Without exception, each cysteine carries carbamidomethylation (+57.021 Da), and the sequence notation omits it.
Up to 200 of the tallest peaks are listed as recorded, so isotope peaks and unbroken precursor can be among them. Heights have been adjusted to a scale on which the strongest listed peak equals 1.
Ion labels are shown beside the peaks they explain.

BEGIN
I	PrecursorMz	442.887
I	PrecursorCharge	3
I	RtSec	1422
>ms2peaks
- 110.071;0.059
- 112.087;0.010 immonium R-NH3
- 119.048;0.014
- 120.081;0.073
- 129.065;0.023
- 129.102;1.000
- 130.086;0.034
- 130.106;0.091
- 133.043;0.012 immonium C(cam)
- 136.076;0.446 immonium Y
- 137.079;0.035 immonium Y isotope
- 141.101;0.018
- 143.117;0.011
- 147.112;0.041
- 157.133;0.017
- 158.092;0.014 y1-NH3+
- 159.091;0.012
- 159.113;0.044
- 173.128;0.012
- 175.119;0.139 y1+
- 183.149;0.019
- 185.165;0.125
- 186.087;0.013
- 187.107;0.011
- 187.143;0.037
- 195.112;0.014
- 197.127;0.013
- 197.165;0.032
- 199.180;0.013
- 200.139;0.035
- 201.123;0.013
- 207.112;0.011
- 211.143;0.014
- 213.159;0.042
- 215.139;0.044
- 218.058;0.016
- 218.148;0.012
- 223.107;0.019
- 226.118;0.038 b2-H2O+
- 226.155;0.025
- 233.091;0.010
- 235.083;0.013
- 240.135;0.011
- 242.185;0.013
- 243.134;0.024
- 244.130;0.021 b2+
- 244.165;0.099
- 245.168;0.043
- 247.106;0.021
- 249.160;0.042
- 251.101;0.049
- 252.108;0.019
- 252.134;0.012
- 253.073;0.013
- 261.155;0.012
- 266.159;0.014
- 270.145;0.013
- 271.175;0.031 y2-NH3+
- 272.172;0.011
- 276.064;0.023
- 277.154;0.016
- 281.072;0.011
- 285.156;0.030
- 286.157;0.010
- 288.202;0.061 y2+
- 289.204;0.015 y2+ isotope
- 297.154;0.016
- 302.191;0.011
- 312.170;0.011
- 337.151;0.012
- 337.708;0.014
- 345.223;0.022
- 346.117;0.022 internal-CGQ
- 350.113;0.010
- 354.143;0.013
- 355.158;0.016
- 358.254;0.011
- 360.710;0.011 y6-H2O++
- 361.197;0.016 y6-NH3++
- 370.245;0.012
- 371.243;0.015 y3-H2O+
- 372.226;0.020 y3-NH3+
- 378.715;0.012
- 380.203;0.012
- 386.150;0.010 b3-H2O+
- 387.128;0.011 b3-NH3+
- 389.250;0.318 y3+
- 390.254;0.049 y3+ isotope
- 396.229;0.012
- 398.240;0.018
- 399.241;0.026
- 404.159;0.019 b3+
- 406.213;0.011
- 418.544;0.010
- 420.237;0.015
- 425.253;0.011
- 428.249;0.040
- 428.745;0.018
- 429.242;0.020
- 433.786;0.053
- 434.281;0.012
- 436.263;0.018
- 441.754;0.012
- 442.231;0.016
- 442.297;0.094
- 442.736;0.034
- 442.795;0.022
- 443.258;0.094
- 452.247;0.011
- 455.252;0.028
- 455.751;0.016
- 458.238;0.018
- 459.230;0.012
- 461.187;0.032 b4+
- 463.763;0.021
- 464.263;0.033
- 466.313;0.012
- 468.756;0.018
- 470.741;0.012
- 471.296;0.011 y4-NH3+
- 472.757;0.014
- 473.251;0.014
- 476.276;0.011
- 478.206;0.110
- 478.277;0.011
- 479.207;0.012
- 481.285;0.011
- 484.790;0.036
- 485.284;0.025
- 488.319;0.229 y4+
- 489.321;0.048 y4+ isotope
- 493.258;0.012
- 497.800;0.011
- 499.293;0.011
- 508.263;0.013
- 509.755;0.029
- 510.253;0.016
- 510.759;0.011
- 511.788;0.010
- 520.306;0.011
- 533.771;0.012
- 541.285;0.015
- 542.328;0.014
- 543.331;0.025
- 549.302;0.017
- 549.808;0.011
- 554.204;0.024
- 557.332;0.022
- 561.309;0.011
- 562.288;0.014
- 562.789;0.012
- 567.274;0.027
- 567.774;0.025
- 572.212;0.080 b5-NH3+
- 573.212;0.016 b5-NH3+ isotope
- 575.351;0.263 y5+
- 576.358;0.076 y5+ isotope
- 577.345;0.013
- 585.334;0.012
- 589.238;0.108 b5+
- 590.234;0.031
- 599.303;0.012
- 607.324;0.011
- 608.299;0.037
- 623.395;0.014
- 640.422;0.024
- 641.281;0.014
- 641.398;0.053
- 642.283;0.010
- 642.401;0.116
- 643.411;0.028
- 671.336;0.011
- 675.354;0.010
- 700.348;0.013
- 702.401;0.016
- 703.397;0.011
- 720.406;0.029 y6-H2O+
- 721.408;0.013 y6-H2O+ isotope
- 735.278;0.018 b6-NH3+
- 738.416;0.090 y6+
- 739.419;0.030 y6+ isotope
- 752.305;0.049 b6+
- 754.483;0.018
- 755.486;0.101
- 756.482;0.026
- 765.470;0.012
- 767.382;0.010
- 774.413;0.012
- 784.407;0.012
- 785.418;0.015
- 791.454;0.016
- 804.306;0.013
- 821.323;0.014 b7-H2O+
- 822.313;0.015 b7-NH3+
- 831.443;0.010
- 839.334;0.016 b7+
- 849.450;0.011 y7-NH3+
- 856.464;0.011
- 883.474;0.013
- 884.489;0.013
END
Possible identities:
- KDCGQYSVTLR, 99%
Modifications: only the fixed ones; Molecular formula: C55H91N17O19S; Explained intensity: 35%; Backbone bonds with an ion: 9 of 10; Neutral mass: 1325.639 Da; Residues whose order the peaks leave open: K1-D2

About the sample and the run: Sample conditions: run type: standard. The technique used to fragment the peptides was HCD. Origin: chemical peptide synthesis.